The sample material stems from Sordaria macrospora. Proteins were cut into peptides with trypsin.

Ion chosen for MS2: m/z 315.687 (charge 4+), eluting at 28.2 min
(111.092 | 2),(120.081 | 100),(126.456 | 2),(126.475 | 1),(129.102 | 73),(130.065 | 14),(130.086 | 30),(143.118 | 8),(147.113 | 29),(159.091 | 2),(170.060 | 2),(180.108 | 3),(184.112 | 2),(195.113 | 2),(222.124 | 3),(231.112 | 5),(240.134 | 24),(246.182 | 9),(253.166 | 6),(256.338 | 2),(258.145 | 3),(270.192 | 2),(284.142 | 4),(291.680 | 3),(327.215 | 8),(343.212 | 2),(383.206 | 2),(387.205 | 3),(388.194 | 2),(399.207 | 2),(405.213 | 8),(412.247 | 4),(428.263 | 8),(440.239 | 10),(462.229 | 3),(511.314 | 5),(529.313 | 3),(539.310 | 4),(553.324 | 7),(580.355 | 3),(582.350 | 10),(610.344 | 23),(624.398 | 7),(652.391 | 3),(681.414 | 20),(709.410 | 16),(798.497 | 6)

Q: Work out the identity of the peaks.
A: y1 +K = 147.113, y2 +V = 246.182, y4 +PW = 529.313, y5^2 +R = 343.212, y6 +I = 798.497, y7^2 +G = 428.263, b2 +KE = 258.145, b3 +F = 405.213, b4 +G = 462.229, y1-H2O = 129.102, y1-NH3 = 130.086, b2-H2O = 240.134, b3-H2O = 387.205, int IR = 270.192, int PW = 284.142, int GIR = 327.215, int PWV = 383.206, int RPW = 440.239, int RPWV = 539.310, int IRPW = 553.324, immonium F = 120.081, immonium W = 159.091

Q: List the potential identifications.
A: KEFGIRPWVK (confident)

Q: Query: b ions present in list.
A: b2, b3 and b4.

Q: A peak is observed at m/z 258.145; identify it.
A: m/z: 258.145 | Ion: b2 | Description: the first 2 residues (KE), charge 1+

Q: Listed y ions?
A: y1, y2, y4, y5, y6 and y7.